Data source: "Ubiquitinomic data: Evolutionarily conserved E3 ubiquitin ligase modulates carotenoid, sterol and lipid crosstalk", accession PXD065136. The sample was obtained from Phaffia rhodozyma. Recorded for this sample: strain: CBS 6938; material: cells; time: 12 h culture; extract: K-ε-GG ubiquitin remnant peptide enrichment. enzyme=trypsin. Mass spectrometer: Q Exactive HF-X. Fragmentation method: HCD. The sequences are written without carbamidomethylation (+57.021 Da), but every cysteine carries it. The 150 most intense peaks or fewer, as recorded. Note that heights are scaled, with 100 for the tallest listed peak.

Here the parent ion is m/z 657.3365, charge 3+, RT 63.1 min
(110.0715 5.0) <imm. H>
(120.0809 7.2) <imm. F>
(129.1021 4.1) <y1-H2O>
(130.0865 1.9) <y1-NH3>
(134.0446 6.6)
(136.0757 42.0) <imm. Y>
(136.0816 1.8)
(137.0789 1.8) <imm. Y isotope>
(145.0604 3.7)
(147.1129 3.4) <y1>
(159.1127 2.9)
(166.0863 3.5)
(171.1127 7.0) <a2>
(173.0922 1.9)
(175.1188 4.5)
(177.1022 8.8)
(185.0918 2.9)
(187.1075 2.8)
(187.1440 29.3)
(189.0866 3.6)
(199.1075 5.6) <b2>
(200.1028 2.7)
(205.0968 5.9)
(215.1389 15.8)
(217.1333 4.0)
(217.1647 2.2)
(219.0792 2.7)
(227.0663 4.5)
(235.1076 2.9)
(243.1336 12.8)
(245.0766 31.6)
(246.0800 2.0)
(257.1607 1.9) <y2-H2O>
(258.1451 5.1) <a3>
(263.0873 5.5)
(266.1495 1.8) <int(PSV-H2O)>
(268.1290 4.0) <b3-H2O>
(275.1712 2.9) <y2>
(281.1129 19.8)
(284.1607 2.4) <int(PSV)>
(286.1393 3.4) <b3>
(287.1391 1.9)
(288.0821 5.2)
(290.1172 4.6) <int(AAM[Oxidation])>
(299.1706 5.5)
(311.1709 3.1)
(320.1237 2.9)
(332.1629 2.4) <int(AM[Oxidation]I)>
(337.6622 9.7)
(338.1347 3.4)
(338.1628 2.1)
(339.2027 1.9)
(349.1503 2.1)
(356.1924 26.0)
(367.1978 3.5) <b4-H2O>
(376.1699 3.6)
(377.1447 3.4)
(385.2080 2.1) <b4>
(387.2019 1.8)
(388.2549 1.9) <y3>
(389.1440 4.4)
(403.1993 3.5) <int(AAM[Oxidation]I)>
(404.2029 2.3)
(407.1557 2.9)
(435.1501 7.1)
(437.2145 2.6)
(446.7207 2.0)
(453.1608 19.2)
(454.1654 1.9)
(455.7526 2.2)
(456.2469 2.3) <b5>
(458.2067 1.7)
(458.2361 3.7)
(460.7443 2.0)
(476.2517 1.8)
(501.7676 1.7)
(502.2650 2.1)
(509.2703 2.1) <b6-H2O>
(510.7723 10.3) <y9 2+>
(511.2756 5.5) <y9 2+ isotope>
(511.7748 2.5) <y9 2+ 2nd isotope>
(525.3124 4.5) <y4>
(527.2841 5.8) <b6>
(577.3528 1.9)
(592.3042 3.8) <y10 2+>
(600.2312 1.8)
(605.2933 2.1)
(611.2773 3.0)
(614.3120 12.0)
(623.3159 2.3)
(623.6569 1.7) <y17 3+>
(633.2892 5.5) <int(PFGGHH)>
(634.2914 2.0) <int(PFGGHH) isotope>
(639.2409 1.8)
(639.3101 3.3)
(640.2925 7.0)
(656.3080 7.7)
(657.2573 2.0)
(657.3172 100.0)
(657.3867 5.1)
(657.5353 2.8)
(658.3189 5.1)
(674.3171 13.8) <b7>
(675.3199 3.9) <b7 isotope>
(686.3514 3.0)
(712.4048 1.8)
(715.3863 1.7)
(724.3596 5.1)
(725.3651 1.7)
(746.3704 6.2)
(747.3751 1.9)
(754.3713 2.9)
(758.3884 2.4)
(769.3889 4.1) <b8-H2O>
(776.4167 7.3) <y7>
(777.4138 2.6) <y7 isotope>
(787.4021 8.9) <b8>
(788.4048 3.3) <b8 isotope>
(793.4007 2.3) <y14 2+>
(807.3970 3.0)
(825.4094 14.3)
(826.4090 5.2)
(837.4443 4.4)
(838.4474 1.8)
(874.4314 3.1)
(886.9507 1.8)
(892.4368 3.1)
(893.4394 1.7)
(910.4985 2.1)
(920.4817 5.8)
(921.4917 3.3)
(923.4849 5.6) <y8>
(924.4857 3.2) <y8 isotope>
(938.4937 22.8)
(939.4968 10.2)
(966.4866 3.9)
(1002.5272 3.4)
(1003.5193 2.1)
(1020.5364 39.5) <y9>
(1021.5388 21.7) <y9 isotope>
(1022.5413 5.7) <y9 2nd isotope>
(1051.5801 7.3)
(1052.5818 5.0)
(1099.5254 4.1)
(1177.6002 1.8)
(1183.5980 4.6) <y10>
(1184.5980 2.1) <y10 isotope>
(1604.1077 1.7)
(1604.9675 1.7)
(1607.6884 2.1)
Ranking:
* TPSVAAM[Oxidation]IYPFGGHHIQK: 99%
Molecular formula: C90H136N24O24S
Precursor mass error: -0.2 ppm
Share of listed intensity explained: 32%
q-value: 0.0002